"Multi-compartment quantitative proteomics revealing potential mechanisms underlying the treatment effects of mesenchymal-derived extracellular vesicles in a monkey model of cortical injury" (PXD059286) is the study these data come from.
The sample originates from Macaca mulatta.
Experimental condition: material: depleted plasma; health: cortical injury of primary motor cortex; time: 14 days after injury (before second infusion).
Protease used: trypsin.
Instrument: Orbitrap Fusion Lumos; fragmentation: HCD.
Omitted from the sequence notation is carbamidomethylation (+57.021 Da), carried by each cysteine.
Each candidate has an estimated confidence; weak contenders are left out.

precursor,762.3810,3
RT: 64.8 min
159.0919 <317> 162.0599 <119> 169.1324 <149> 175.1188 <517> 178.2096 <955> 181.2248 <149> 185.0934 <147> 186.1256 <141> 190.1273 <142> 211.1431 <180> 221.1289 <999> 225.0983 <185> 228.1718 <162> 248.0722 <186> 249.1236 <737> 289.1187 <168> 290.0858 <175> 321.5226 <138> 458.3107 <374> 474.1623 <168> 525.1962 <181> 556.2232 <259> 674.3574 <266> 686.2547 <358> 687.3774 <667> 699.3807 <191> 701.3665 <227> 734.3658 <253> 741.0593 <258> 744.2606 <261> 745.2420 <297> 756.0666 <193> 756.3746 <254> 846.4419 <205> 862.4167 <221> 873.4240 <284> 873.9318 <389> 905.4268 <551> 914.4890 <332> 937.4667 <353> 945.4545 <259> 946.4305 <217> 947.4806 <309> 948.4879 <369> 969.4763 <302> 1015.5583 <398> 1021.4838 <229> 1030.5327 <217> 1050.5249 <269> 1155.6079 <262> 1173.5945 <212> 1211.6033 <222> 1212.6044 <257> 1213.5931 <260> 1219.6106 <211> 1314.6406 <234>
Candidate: TFVKSMEDKGM[+15.9949]TNINDGLLR
Certainty: very strong, 98%
Chemical formula: C96H161N27O33S2
Intensity explained: 38%
Bonds covered: 9 of 19
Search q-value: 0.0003
Precursor neutral mass: 2284.121 Da
Order taken from the database: T1-F2, S5-D8, G10-M11, T12-I14, N15-D16, G17-L19
Peaks accounted for:
175.1188  y1
221.1289  a2
249.1236  b2
458.3107  y4
674.3574  y12++
687.3774  y6
756.3746  parent-H2O+++
873.4240  y16-CH4SO++
873.9318  y16-CH4SO++ isotope
905.4268  y16++
969.4763  y17++
1015.5583  y9
1155.6079  y11-CH4SO
1219.6106  y11